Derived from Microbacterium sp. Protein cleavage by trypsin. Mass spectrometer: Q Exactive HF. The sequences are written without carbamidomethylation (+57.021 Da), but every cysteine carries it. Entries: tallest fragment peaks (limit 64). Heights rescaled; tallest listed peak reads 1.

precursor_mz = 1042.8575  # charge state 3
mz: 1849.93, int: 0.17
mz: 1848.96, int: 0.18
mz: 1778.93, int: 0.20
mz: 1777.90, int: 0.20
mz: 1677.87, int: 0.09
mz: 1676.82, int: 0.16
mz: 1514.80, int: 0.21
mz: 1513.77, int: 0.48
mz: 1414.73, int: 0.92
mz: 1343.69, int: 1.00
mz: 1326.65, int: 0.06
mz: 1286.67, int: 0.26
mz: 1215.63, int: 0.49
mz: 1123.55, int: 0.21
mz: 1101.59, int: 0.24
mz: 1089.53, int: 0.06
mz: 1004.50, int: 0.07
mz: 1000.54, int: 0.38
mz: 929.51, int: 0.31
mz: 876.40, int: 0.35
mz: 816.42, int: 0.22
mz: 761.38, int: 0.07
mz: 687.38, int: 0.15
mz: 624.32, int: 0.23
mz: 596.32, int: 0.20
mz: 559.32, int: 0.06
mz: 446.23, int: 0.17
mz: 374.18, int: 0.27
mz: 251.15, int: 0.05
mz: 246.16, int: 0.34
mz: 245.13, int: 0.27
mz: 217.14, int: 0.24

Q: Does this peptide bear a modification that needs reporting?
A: None.

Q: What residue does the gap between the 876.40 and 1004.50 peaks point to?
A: Delta = 128.10; match: lysine (K) (residue mass 128.09).

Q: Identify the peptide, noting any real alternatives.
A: IMELHHDKHHATYVAGANTALEQLAEAR
Conf.: confident
Also possible: none in contention

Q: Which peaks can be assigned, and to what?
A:
246.16 → y2
446.23 → y4
559.32 → y5
687.38 → y6
816.42 → y7
929.51 → y8
1000.54 → y9
1101.59 → y10
1215.63 → y11
1286.67 → y12
1343.69 → y13
1414.73 → y14
1777.90 → y17
1848.96 → y18
245.13 → b2
374.18 → b3
624.32 → b5
761.38 → b6
876.40 → b7
1004.50 → b8
1326.65 → y13-17
1123.55 → b9-18
217.14 → a2
596.32 → a5
251.15 → internal LH

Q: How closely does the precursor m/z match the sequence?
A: The calculated value is m/z 1042.8561, and the resulting error is +1.3 ppm.

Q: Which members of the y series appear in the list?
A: y2, y4, y5, y6, y7, y8, y9, y10, y11, y12, y13, y14, y17 and y18.